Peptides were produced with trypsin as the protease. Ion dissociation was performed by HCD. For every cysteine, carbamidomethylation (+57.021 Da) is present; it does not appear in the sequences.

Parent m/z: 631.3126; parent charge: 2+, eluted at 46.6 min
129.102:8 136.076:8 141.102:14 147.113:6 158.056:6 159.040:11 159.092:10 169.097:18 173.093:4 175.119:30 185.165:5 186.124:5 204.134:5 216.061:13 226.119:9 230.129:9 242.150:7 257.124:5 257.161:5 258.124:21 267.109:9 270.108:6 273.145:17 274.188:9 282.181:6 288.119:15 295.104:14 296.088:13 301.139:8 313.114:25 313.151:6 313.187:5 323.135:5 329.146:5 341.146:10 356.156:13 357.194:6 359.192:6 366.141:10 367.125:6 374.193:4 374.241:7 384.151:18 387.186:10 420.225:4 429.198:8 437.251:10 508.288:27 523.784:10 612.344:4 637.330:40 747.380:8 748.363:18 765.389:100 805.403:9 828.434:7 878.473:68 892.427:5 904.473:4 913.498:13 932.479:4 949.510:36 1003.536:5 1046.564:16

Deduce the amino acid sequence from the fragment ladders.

At charge 2+, a precursor m/z of 631.3126 gives a neutral mass of 1260.611 Da.

y series read C-terminus first; origin at water plus a proton (19.018):
y1 175.119: +156.101 = R
y2 274.188: +99.069 = V
y3 437.251: +163.063 = Y
y4 508.288: +71.037 = A
y5 637.330: +129.042 = E
y6 765.389: +128.059 = Q
y7 878.473: +113.084 = L/I
y8 949.510: +71.037 = A
y9 1046.564: +97.054 = P
Remaining mass between the last y ion and MH+: 215.05 = a gap, not read here

b fragments, read from the N-terminus, starting with one proton (1.007):
b1 159.040: +158.033 = N(+0.98) with the terminal +43.01
b2 216.061: +57.021 = G
b3 313.114: +97.053 = P
b4 384.151: +71.037 = A

Assigned peptide (carb)-N(deam)GPALQEAYVR, theoretical mass 1260.610 Da. The masses do not tell L from I, so that choice is not read from the ladders.

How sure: very strong, 99%
Assigned peaks: 765.389 [y6+], 878.473 [y7+], 637.330 [y5+], 949.510 [y8+], 175.119 [y1+], 508.288 [y4+], 313.114 [b3+], 169.097 [internal PA], 748.363 [y6-NH3+], 384.151 [b4+], 1046.564 [y9+], 141.102 [internal PA-CO], 295.104 [b3-H2O+], 356.156 [a4+], 296.088 [b3-NH3+], 216.061 [b2+], 159.040 [b1+], 366.141 [b4-H2O+], 437.251 [y3+], 523.784 [y9++], 226.119 [internal GPA], 274.188 [y2+], 136.076 [Y immonium], 747.380 [y6-H2O+], 242.150 [internal LQ], 282.181 [internal PAL], 367.125 [b4-NH3+], 313.187 [internal ALQ], 257.161 [y2-NH3+], 329.146 [internal QEA], 420.225 [y3-NH3+], 932.479 [y8-NH3+], 374.193 [y6-H2O++]